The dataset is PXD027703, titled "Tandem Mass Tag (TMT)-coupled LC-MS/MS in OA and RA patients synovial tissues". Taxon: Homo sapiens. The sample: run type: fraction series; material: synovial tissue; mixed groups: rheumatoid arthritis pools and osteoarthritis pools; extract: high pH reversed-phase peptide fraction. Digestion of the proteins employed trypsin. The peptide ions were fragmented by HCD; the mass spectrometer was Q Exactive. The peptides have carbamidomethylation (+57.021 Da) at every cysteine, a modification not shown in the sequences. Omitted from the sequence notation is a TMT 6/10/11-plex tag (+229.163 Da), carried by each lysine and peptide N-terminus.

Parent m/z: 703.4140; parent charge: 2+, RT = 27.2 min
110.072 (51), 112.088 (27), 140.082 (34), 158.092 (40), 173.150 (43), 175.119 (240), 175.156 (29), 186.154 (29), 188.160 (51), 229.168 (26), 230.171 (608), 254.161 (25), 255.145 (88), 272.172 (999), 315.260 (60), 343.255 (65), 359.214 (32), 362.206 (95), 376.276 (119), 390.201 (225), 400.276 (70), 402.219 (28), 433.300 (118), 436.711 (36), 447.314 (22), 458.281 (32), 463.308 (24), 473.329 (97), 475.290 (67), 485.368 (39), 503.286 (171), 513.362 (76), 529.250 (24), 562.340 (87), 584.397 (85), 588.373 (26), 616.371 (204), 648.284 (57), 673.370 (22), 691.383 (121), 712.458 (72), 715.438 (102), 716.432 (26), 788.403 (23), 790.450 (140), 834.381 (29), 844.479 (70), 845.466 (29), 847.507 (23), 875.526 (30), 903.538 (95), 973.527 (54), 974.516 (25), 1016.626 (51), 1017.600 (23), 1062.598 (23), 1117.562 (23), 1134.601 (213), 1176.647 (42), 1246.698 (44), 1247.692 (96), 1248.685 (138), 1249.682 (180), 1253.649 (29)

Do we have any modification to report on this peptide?
Negative.

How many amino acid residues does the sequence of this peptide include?
It contains 8 residues.

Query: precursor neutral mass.
1404.813 Da, which is the difference m/z − 1.00728 multiplied by 2.

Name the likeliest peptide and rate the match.
CIIVEEGK (very strong)

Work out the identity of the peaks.
intact tag (230.171), a1 (362.206), y1 (376.276), b1 (390.201), y2 (433.300), a2 (475.290), b2 (503.286), y3 (562.340), a3 (588.373), b3 (616.371), y4-18 (673.370), y4 (691.383), b4 (715.438), y5 (790.450), b5 (844.479), y6 (903.538), b6 (973.527), y7 (1016.626)

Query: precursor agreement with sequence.
Theory gives m/z 703.4099; the error is then +5.8 ppm.

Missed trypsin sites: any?
None.